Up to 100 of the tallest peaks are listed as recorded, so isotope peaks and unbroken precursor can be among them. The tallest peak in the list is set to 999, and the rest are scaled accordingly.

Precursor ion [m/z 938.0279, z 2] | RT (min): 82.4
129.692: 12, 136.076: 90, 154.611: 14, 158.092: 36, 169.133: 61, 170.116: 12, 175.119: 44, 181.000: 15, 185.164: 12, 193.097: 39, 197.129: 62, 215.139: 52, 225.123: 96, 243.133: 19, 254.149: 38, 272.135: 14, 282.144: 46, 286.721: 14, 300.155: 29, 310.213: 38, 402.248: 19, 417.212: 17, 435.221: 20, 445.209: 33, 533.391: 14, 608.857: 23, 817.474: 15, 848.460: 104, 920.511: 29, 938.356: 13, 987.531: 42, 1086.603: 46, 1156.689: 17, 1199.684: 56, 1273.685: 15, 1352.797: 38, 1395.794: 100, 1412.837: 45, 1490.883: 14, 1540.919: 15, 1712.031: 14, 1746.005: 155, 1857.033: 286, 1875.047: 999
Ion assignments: y(1) +R at 175.119, y(4) +LGG at 402.248, y(8) at 848.460, y(11)(2+) +LVR at 608.857, y(13) +PV at 1412.837, y(16) +IGY at 1746.005, b(2) +EI at 243.133, b(3) +G at 300.155, y(1)-NH3 at 158.092, y(3)-NH3 at 272.135, y(9)-NH3 at 987.531, y(10)-NH3 at 1086.603, y(11)-NH3 at 1199.684, y(13)-NH3 at 1395.794, b(2)-H2O at 225.123, b(3)-H2O at 282.144, b(4)-H2O at 445.209, a(2) at 215.139, precursor at 1875.047, int. PVL at 310.213, int. GYPV at 417.212, imm. Y at 136.076
Peptide candidates:
#1 EIGYPVLVRPSYVLGGR - 99%
Modifications: none
Chemical formula: C87H139N23O23
Calculated monoisotopic mass: 1874.0414 Da
Error: -0.1 ppm
Explained intensity: 73%
Protein: Carbamoyl phosphate synthase large chain (carB, A0A0B6AD44)
Measured neutral mass: 1874.041 Da

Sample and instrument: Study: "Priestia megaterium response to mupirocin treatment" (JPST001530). The specimen is from Priestia megaterium NBRC 15308 = ATCC 14581. Digested with trypsin. The data come from Q Exactive.